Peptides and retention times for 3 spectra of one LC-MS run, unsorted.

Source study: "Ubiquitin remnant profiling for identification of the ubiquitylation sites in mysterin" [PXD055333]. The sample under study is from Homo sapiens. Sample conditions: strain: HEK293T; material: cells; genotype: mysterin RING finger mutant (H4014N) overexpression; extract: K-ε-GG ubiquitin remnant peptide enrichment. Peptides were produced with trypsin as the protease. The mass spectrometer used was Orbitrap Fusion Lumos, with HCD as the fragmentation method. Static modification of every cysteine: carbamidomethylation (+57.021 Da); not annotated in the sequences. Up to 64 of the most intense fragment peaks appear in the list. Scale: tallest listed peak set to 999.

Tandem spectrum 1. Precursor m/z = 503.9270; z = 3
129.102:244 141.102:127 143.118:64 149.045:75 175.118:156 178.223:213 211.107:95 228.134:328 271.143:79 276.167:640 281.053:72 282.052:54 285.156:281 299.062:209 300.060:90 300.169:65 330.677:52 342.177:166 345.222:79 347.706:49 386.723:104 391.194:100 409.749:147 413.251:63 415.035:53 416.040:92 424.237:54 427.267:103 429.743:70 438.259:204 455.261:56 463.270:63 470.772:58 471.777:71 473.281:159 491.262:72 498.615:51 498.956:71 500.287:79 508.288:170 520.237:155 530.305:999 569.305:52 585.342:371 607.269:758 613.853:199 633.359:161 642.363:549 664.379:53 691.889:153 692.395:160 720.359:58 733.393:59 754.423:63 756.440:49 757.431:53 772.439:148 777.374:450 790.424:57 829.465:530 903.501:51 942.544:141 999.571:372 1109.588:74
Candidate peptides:
* KTNFK(gg)GLSEDTR [0.99]
Identified fragments: y1 at 175.118, y2 at 276.167, y3 at 391.194, y4 at 520.237, y5 at 607.269, y6 at 720.359, y7 at 777.374, b4 at 491.262, b5 at 733.393, b6 at 790.424, b7 at 903.501, a4 at 463.270, int. K(gg)GL at 413.251, int. K(gg)GLS at 500.287
tR = 39.2 min

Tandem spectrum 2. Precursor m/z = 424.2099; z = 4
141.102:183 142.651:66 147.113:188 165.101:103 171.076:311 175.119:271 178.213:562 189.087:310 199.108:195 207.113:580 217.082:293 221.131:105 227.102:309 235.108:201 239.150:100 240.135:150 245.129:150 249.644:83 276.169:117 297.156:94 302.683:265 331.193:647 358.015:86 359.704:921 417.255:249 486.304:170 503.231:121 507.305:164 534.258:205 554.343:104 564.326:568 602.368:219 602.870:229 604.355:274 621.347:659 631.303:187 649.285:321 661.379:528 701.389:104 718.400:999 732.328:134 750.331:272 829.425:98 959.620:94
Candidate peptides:
* TDFKEEPEPGFK(gg)R [0.99]
Identified fragments: y1 at 175.119, y2 at 417.255, y3 at 564.326, y4 at 621.347, y5 at 718.400, y5 2+ at 359.704, b2 at 217.082, b6 at 750.331, y6-H2O at 829.425, a2 at 189.087, int. EP-CO at 199.108, int. EP at 227.102, int. FK at 276.169, int. FKEE at 534.258
tR = 46.3 min

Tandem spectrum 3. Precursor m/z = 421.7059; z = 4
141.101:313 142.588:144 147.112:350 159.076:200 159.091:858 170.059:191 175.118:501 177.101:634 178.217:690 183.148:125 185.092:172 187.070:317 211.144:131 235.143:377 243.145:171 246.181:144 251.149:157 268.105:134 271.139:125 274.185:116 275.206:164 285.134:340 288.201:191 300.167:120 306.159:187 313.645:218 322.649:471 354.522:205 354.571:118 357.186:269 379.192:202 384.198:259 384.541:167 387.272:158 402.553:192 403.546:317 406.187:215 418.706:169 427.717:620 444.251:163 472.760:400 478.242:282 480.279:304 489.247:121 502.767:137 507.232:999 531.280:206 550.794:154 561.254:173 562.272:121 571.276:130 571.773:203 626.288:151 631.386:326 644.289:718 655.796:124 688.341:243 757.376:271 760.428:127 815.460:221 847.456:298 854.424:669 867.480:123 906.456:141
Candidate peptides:
* NK(gg)WGETPLHTACR [0.99]
Identified fragments: y1 at 175.118, y3 at 406.187, y4 at 507.232, y5 at 644.289, y5 2+ at 322.649, y6 at 757.376, y6 2+ at 379.192, y7 at 854.424, y7 2+ at 427.717, y8 2+ at 478.242, y10 2+ at 571.276, b2 at 357.186, y5-H2O at 626.288, y5-H2O 2+ at 313.645, y7-H2O 2+ at 418.706, y10-H2O 2+ at 562.272, y11-NH3 2+ at 655.796, int. GE-CO at 159.076, int. PL-CO at 183.148, int. GE at 187.070, int. PL at 211.144, int. LH at 251.149, Imm-W at 159.091
tR = 44.0 min